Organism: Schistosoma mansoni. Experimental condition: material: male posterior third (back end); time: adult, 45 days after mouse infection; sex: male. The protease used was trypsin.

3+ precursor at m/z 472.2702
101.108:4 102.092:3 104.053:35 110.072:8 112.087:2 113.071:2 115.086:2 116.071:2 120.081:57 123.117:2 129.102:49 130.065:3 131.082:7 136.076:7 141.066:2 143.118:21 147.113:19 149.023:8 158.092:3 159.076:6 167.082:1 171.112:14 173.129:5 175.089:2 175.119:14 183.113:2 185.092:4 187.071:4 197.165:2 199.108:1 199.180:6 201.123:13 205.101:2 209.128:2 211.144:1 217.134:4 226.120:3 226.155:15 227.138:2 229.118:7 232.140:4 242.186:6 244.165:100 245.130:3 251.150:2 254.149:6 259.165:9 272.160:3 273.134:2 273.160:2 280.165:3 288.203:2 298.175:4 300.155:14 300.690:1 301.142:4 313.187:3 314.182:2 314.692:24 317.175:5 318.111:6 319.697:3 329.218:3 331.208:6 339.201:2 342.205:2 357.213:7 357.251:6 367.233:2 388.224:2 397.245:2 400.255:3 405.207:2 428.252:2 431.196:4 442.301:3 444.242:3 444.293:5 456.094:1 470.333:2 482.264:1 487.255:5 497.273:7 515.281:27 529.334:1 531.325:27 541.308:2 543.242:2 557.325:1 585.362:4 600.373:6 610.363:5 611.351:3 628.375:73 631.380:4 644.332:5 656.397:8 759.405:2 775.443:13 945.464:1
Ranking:
1. ASLKDIMADLIPK | 0.99
Modifications: none | Elemental formula: C63H111N15O19S | Mass error: -1.0 ppm | Intensity explained: 49% | Source protein: Citrate synthase (A0A3Q0KVH9) | Species: Schistosoma mansoni | Precursor neutral mass: 1413.789 Da | Termini: one end was not made by the enzyme
Peak assignments: 147.113 [y1]; 244.165 [y2]; 357.251 [y3]; 470.333 [y4]; 585.362 [y5]; 656.397 [y6]; 159.076 [b2]; 272.160 [b3]; 400.255 [b4]; 515.281 [b5]; 759.405 [b7]; 945.464 [b9]; 129.102 [y1-H2O]; 226.155 [y2-H2O]; 227.138 [y2-NH3]; 319.697 [y6-H2O^2+]; 141.066 [b2-H2O]; 254.149 [b3-H2O]; 497.273 [b5-H2O]; 610.363 [b6-H2O]; 131.082 [a2]; 173.129 [internal SL-CO]; 183.113 [internal SL-H2O]; 187.071 [internal AD]; 201.123 [internal SL]; 211.144 [internal IP]; 229.118 [internal DI]; 242.186 [internal LK]; 245.130 [internal IM]; 300.155 [internal ADL]; 318.111 [internal MAD]; 329.218 [internal SLK]; 342.205 [internal DLI]; 357.213 [internal LKD]; 431.196 [internal DIMA]; 444.242 [internal SLKD]; 101.108 [imm(K)]; 104.053 [imm(M)]